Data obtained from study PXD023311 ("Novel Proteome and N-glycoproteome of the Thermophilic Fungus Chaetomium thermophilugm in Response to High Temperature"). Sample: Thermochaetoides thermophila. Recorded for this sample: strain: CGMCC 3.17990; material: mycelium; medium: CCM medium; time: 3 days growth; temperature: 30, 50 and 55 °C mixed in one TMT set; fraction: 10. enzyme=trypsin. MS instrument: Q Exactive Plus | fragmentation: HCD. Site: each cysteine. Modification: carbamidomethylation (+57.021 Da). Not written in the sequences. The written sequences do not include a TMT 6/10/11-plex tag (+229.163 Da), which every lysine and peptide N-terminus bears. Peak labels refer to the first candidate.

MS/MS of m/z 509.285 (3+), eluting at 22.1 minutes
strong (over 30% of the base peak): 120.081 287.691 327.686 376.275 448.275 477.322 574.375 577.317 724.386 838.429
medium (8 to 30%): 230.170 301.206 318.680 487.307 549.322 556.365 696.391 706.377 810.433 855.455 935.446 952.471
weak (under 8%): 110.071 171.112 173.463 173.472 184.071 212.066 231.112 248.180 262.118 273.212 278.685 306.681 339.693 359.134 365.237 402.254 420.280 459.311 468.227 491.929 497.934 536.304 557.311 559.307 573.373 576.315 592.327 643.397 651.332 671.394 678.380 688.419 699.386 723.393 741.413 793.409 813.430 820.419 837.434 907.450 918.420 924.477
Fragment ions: y1 +K = 376.275, y2 +T = 477.322, y3 +P = 574.375, y3²⁺ = 287.691, y4 +N = 688.419, b1 +A = 301.206, b2 +F = 448.275, b3 +E = 577.317, b4 +F = 724.386, b5 +N = 838.429, b6 +N = 952.471, y2-H2O = 459.311, y3-H2O = 556.365, y3-H2O²⁺ = 278.685, y4-NH3 = 671.394, b3-H2O = 559.307, b4-H2O = 706.377, b5-H2O = 820.419, b6-NH3 = 935.446, a1 = 273.212, a2 = 420.280, a3 = 549.322, a4 = 696.391, a5 = 810.433, a6 = 924.477, internal FN = 262.118, immonium F = 120.081, tag ion = 230.170
Best hit: AFEFNNPTK (prob. 0.99)
Modifications: only the fixed ones
Theoretical neutral mass: 1524.8342 Da
Explained intensity: 76%
Bonds covered: 8 of 8
Protein: Alpha-mannosidase (CTHT_0067100, G0SGP6)
Position in protein: 955-963
Protein's organism: Chaetomium thermophilum
Precursor neutral mass: 1524.833 Da